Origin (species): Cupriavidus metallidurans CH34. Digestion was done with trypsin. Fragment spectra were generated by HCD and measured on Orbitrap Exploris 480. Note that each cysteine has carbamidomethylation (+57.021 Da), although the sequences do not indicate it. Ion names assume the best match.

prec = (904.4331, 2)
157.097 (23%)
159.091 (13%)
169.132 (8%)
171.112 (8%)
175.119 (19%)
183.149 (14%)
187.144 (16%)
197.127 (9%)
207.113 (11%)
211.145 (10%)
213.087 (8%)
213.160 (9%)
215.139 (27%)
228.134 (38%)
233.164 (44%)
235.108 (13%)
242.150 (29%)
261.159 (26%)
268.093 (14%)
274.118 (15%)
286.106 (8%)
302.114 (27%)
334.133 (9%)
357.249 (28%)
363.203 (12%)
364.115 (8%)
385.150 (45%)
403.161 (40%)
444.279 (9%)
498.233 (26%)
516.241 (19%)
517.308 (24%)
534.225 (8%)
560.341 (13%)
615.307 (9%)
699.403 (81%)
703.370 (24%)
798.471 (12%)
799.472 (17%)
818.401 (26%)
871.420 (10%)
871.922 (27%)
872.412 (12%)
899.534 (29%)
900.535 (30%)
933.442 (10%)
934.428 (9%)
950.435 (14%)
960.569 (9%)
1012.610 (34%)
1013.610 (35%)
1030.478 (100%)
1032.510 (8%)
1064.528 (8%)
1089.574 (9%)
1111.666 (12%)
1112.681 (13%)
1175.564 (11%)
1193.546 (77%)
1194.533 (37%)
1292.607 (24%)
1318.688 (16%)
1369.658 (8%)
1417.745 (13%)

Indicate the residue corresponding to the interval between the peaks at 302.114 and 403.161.
The peaks are 101.047 apart, matching threonine (T) with residue mass 101.048.

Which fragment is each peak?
{"y1 +R": 175.119, "y5": 517.308, "y7 +AD": 703.370, "y8 +D": 818.401, "y9 +D": 933.442, "y10 +P": 1030.478, "y11 +Y": 1193.546, "y12 +V": 1292.607, "b2 +DW": 302.114, "b3 +T": 403.161, "b4 +L": 516.241, "b5 +V": 615.307, "b3-H2O": 385.150, "b4-H2O": 498.233, "a2": 274.118, "imm. W": 159.091}

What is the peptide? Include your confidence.
DWTLVYPDDADLATGR [very likely, 90%]
Likely co-fragmented peptide: LFADTM(+15.99)VLTVPASSPIK (2+), giving b2 261.159, y3 357.249, y4 444.279, y7 699.403, y8 798.471, y10 1012.610, y11 1111.666